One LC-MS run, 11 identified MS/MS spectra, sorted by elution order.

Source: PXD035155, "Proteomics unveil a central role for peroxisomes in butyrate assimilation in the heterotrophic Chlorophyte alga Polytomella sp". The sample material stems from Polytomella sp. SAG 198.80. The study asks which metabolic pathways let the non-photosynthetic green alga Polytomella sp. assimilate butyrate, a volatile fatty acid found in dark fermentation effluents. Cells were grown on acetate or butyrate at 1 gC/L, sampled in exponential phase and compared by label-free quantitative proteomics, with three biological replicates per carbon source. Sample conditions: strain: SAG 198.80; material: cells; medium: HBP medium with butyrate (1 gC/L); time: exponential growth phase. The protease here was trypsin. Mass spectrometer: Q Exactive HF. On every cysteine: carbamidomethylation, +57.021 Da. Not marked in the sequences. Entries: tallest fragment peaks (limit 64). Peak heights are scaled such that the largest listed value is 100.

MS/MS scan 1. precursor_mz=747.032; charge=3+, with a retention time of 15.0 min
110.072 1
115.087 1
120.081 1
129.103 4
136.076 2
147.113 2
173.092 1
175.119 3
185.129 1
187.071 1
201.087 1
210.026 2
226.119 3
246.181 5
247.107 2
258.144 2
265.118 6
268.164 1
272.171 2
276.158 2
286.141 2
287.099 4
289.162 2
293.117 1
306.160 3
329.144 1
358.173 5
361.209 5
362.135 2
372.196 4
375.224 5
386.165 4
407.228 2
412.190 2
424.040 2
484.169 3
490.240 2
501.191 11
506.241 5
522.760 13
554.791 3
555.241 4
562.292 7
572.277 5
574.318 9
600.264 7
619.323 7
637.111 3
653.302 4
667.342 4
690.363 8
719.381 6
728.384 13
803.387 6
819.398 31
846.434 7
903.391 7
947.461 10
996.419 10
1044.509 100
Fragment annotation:
  136.076 Y immonium
  173.092 EA-CO internal
  175.119 y1
  185.129 AI internal
  187.071 EG internal
  201.087 EA internal
  226.119 PQ internal
  258.144 EK internal
  265.118 a2
  293.117 b2
  306.160 y2
  329.144 QEA internal
  362.135 b3-H2O
  506.241 y4
  522.760 y9++
  619.323 y5
  690.363 y6
  819.398 y7
  947.461 y8
  1044.509 y9
Peptide call: EYSSEGEKGKVPQEAIAEMR at M+1 (strong)
Share of listed intensity explained: 54%
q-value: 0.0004

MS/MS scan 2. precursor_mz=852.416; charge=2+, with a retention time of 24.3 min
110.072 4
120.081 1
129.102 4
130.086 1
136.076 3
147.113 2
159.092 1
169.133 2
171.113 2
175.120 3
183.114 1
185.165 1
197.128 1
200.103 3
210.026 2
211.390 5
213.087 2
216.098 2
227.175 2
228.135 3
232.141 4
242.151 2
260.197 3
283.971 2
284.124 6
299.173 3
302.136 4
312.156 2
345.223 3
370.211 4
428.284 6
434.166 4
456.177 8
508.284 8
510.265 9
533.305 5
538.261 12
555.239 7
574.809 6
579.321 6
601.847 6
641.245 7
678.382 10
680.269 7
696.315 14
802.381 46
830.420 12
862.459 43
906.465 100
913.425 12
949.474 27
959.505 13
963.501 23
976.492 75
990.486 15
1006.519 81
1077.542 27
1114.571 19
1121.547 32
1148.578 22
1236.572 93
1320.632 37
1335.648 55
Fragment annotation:
  129.102 y1-H2O
  130.086 y1-NH3
  136.076 Y immonium
  147.113 y1
  169.133 a2
  197.128 b2
  260.197 y2
  284.124 PDA internal
  312.156 b3
  555.239 b6
  574.809 y10++
  802.381 y15++
  862.459 y7
  963.501 y8
  1077.542 y9
  1148.578 y10
  1320.632 y12
Peptide call: VPDAGDANTPYDQVLK at M+1 (very strong)
Share of listed intensity explained: 25%
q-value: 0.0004

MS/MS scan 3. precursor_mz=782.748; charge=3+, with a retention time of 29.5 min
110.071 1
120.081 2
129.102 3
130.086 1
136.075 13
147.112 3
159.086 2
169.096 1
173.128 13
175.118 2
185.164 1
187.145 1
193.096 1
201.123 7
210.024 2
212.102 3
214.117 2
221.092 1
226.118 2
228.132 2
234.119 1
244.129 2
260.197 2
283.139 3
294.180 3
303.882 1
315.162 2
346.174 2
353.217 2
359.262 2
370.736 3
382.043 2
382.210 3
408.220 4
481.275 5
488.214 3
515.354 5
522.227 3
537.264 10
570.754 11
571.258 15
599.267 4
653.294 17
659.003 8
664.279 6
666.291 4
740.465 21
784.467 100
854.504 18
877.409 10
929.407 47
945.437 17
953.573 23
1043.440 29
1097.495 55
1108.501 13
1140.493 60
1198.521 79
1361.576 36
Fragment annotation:
  129.102 y1-H2O
  130.086 y1-NH3
  136.075 Y immonium
  147.112 y1
  260.197 y2
  359.262 y3
  370.736 y7++
  515.354 y5
  740.465 y7
  854.504 y8
  945.437 b9
  953.573 y9
  1108.501 b10
Peptide call: KWENSGSVGYAGGVVNPQGVVLK at M+1 (strong)
Share of listed intensity explained: 18%
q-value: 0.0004

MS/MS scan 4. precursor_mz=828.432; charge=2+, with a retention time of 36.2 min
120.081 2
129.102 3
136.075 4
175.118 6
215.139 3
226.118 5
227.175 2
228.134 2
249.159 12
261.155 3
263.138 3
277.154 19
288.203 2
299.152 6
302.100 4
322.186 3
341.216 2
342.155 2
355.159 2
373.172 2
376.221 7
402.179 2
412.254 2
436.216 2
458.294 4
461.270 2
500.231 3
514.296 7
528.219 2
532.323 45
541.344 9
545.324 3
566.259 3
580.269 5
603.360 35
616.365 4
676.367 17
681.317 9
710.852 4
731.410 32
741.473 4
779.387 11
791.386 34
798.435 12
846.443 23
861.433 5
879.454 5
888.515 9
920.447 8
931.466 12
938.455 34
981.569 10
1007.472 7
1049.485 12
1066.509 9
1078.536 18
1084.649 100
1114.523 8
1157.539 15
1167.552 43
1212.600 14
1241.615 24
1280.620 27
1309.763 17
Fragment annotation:
  120.081 F immonium
  129.102 y1-H2O
  136.075 Y immonium
  249.159 a2
  261.155 y2
  277.154 b2
  376.221 b3
  461.270 y4
  676.367 y6
  791.386 y7
  920.447 y8-H2O
  938.455 y8
  1049.485 y9-NH3
  1066.509 y9
  1167.552 y10
Peptide call: IYVLTQFN(deam)SQSLNK (very strong)
Share of listed intensity explained: 28%
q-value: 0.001

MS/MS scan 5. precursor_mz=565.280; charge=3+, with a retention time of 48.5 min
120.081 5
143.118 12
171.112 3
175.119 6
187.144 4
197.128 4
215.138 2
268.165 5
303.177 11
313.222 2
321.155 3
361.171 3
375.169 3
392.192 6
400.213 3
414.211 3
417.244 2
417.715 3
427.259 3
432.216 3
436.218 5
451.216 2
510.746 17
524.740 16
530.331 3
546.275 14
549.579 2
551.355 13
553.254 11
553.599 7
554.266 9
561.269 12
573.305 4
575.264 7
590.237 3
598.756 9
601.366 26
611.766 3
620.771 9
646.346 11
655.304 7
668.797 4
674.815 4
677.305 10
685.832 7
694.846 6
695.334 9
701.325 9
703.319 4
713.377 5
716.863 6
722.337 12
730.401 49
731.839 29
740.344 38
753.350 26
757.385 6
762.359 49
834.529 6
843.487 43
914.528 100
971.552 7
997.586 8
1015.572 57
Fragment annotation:
  143.118 a2
  171.112 b2
  175.119 y1
  303.177 y2
  414.211 y3-H2O
  432.216 y3
  546.275 y14+++
  551.355 b6
  611.766 y10-H2O++
  620.771 y10++
  646.346 y5
  668.797 y11-NH3++
  677.305 y11++
  753.350 y13-H2O++
  762.359 y13++
Peptide call: GLGIIPCIGETLEQR plus a calcium ion in place of two protons (+37.947 Da), site not determined (strong)

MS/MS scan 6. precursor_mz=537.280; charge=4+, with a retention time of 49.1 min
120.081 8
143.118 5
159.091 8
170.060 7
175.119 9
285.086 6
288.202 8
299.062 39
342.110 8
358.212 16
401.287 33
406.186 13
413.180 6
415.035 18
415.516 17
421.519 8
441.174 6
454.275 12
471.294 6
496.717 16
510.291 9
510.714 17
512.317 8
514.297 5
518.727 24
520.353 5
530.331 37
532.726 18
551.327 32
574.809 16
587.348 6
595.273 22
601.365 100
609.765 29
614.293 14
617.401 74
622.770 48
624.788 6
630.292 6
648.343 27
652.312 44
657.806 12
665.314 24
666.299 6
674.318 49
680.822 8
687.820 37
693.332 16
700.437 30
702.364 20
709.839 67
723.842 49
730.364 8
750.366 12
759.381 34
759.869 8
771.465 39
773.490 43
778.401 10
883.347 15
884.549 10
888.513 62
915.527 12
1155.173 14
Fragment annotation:
  120.081 F immonium
  143.118 a2
  175.119 y1
  288.202 y2
  401.287 y3
  512.317 y4-H2O
  530.331 y4
  532.726 b9++
  601.365 y5
  622.770 b11-H2O++
  700.437 y6
  723.842 b13++
  771.465 y7
  884.549 y8
Peptide call: AVFQLNDTHPTIAVAELLR, carrying a calcium ion in place of two protons (+37.947 Da) at an undetermined site (strong)

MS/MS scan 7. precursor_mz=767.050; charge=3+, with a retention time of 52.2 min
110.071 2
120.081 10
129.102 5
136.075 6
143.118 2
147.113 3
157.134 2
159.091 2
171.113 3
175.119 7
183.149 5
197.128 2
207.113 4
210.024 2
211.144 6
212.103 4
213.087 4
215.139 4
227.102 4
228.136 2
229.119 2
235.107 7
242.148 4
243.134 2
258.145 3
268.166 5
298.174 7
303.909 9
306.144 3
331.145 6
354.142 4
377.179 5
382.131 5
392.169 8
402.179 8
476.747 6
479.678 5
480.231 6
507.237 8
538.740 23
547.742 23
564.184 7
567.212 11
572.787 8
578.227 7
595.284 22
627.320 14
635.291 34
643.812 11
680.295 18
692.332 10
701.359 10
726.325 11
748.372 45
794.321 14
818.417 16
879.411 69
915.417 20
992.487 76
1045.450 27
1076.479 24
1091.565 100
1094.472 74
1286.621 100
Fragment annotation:
  110.071 H immonium
  175.119 y1
  197.128 TI-H2O internal
  215.139 TI internal
  242.148 QL internal
  507.237 y4
  538.740 b10-H2O++
  547.742 b10++
  567.212 b5
  595.284 b11-H2O++
  635.291 y5
  680.295 b6
  701.359 b13-H2O++
  748.372 y6
  879.411 y7
  992.487 y8
  1076.479 b10-H2O
  1091.565 y9
  1094.472 b10
Peptide call: HEGDQLNAQTIVLMLQATCR at M+1 (very strong)
Share of listed intensity explained: 58%
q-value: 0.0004

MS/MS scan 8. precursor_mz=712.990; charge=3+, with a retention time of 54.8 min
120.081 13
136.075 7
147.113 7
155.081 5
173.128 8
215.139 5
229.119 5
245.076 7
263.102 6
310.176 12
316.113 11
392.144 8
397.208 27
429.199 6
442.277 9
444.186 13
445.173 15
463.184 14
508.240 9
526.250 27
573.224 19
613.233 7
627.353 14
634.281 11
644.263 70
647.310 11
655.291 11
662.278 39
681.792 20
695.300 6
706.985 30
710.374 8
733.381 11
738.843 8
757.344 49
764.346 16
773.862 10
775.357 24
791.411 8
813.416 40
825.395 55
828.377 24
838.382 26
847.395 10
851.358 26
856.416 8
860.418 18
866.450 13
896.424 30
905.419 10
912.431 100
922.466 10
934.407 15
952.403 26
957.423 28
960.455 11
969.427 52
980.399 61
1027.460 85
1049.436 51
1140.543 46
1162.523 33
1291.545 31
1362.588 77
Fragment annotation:
  120.081 F immonium
  136.075 Y immonium
  147.113 y1
  229.119 LD internal
  245.076 DE internal
  263.102 FD internal
  310.176 y2
  316.113 DEA internal
  392.144 FDE internal
  397.208 y3
  429.199 DEAI internal
  444.186 b4-H2O
  445.173 b4-NH3
  463.184 AFDE internal
  508.240 y4-H2O
  526.250 y4
  573.224 b5-H2O
  634.281 a6
  644.263 b6-H2O
  655.291 y5
  662.278 b6
  681.792 y12++
  695.300 y6-NH3
  706.985 parent-H2O+++
  757.344 b7-H2O
  773.862 y14++
  775.357 b7
  825.395 y7
  828.377 b8-H2O
  838.382 y15++
  912.431 y8
  969.427 y17++
  980.399 b9-NH3
  1027.460 y9
  1140.543 y10
  1291.545 y11
  1362.588 y12
Peptide call: QAFDEAIAELDSLGEESYK + a sodium ion in place of a proton (+21.982 Da) (site open) (strong)

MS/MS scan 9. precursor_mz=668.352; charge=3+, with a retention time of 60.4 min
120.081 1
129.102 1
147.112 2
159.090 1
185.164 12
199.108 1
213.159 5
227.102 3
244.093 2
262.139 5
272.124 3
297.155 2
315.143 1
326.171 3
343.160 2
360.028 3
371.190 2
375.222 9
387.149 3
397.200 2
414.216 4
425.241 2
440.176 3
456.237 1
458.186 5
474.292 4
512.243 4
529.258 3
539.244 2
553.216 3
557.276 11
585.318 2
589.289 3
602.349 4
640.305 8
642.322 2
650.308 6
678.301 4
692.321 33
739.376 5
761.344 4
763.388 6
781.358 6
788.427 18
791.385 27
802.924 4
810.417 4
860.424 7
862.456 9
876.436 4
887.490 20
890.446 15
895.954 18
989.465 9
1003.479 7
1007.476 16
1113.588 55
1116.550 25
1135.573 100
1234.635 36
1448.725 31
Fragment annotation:
  129.102 y1-H2O
  147.112 y1
  159.090 W immonium
  185.164 a2
  199.108 PE-CO internal
  213.159 b2
  227.102 PE internal
  244.093 ADG internal
  262.139 y2
  272.124 DGV internal
  315.143 WQ internal
  326.171 VPE internal
  343.160 VADG internal
  375.222 y3
  425.241 VVPE internal
  456.237 b5
  474.292 y4
  585.318 y5-NH3
  602.349 y5
  640.305 PEVWQ internal
  692.321 b7
  739.376 PEVWQV internal
  763.388 a8
  788.427 y6
  791.385 b8
  802.924 y14++
  860.424 y15++
  862.456 a9
  887.490 y7
  890.446 b9
  895.954 y16++
  1113.588 y9
  1116.550 b11
  1448.725 y12
Peptide call: IVADGVDVVPEVWQVLDK plus a sodium ion in place of a proton (+21.982 Da), site not determined (strong)

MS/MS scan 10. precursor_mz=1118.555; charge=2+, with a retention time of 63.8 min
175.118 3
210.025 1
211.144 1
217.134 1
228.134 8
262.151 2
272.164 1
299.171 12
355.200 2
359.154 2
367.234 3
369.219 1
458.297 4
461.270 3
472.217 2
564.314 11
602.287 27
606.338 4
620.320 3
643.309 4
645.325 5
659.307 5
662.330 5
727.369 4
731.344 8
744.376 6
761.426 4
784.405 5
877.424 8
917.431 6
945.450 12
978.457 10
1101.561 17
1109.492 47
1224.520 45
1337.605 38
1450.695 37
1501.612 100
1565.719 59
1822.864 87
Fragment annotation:
  175.118 y1
  228.134 b2
  299.171 b3
  602.287 y5-NH3
  731.344 y6-NH3
  978.457 y8
  1109.492 y9
  1224.520 y10
  1337.605 y11
  1450.695 y12
  1565.719 y13
  1822.864 y16
Peptide call: LNAISGLDLLDMTEEEMAIR at M+2 (very strong)
Share of listed intensity explained: 63%
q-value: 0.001

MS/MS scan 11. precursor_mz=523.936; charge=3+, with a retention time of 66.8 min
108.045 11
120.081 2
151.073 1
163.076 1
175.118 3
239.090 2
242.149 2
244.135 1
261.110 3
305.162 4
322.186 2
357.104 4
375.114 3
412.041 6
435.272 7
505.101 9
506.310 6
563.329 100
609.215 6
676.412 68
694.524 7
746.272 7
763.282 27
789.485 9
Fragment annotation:
  120.081 F immonium
  175.118 y1
  242.149 LGA internal
  305.162 y2-NH3
  322.186 y2
  357.104 b4-H2O
  375.114 b4
  435.272 y3
  506.310 y4
  563.329 y5
  609.215 b6
  676.412 y6
  763.282 b8-H2O
Peptide call: N(deam)GSDFSATILGALFR (strong)
Share of listed intensity explained: 81%